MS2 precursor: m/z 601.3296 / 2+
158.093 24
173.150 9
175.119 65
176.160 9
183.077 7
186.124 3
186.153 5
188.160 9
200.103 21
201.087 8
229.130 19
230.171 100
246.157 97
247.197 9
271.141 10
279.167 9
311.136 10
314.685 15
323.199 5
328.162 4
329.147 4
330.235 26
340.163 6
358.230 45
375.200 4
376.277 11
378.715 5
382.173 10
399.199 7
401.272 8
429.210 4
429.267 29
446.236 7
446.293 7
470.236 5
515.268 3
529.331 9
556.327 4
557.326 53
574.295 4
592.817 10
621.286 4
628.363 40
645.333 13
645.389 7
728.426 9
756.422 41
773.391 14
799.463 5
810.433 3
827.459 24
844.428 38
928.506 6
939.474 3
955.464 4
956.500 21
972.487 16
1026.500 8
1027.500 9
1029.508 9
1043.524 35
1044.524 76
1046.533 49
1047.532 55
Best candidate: [TMT6plex]-QAQAQAEAR - 99%
Modified residues: a TMT 6/10/11-plex tag on the N-terminus
Formula: C46[13C]4H85N16[15N]O17
Calculated mass: 1200.6414 Da
Intensity explained: 67%
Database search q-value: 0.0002
Neutral mass: 1200.645 Da
Cleavage: one end was not made by the enzyme
Matched peaks:
158.093 24 y1-NH3+
173.150 9 ?
175.119 65 y1+
176.160 9 ?
183.077 7 int(AE-H2O)
186.124 3 ?
186.153 5 ?
188.160 9 ?
200.103 21 int(AQ)
201.087 8 int(AE)
229.130 19 y2-NH3+
230.171 100 whole tag
246.157 97 y2+
247.197 9 ?
271.141 10 int(AQA)
279.167 9 ?
311.136 10 int(QAE-H2O)
314.685 15 ?
323.199 5 ?
328.162 4 int(QAQ)
329.147 4 int(QAE)
330.235 26 a1+
340.163 6 ?
358.230 45 b1+
375.200 4 y3+
376.277 11 ?
378.715 5 ?
382.173 10 ?
399.199 7 int(AQAQ)
401.272 8 a2+
429.210 4 y4-NH3+
429.267 29 b2+
446.236 7 y4+
446.293 7 ?
470.236 5 ?
515.268 3 ?
529.331 9 a3+
556.327 4 ?
557.326 53 b3+
574.295 4 y5+
592.817 10 precursor-NH3++
621.286 4 ?
628.363 40 b4+
645.333 13 y6+
645.389 7 ?
728.426 9 a5+
756.422 41 b5+
773.391 14 y7+
799.463 5 a6+
810.433 3 b6-NH3+
827.459 24 b6+
844.428 38 y8+
928.506 6 a7+
939.474 3 b7-NH3+
955.464 4 ?
956.500 21 b7+
972.487 16 ?
1026.500 8 ?
1027.500 9 ?
1029.508 9 ?
1043.524 35 ?
1044.524 76 ?
1046.533 49 ?
1047.532 55 ?

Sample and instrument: Origin (species): Mus musculus. The sample: material: spinal cord, Triton X-100 insoluble fraction; extract: 0.5% Triton X-100 insoluble fraction. Digestion enzyme: trypsin. The spectra were recorded on Orbitrap Fusion Lumos.